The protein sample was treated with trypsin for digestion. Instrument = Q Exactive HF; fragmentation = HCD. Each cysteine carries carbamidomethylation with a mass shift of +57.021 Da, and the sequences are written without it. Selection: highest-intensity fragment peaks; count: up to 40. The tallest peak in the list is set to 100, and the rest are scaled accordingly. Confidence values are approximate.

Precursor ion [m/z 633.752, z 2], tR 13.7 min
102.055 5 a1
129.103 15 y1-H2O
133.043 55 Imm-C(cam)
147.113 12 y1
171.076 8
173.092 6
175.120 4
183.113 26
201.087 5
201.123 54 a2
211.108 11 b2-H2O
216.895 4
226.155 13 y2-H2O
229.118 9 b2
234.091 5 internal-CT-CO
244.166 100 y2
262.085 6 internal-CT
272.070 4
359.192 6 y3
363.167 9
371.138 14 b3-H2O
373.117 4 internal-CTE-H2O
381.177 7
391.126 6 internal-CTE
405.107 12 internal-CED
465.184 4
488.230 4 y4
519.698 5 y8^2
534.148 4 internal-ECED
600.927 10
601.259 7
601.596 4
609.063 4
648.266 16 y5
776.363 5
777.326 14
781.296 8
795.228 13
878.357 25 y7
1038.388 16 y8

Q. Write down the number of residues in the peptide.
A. Residues: 10.

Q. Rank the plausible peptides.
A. EVCTECEDPK, 0.99

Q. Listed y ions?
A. y1, y2, y3, y4, y5, y7 and y8.

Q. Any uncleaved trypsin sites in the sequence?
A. No, none.

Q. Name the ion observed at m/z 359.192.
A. m/z 359.192 is labelled y3, which refers to the last 3 residues (DPK), charge 1+.